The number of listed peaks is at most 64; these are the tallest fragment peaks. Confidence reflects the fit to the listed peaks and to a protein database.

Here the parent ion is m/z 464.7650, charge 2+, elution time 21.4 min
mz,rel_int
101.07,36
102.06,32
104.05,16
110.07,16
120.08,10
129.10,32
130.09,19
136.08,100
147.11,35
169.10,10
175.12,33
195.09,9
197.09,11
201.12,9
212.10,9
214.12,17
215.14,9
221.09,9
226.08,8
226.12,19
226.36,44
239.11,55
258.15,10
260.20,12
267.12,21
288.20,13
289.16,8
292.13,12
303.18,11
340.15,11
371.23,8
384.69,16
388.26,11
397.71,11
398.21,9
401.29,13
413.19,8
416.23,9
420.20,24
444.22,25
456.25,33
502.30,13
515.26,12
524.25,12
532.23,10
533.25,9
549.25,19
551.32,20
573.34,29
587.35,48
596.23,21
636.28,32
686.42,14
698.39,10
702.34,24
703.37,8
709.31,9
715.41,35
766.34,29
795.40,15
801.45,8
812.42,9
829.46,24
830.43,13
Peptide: VNQGEILR (99%)
PTMs: none
Formula: C39H69N13O13
Precursor error: +1.8 ppm
Matched intensity: 26%
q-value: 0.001
Taxon: Homo sapiens
Peptide ends: one end was not made by the enzyme
Fragment ions: 175.12 [y1]; 288.20 [y2]; 401.29 [y3]; 587.35 [y5]; 715.41 [y6]; 829.46 [y7]; 214.12 [b2]; 698.39 [y6-NH3]; 812.42 [y7-NH3]; 197.09 [b2-NH3]; 456.25 [p-NH3++]; 101.07 [Q immonium]; 102.06 [E immonium]

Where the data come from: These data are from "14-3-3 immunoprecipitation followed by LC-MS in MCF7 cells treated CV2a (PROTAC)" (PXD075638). The sample under study is from Homo sapiens. Recorded for this sample: strain: MCF7; material: cells; extract: pan-14-3-3 immunoprecipitation. Peptides were produced with trypsin as the protease. Precursors were fragmented using HCD; instrument: Orbitrap Exploris 480.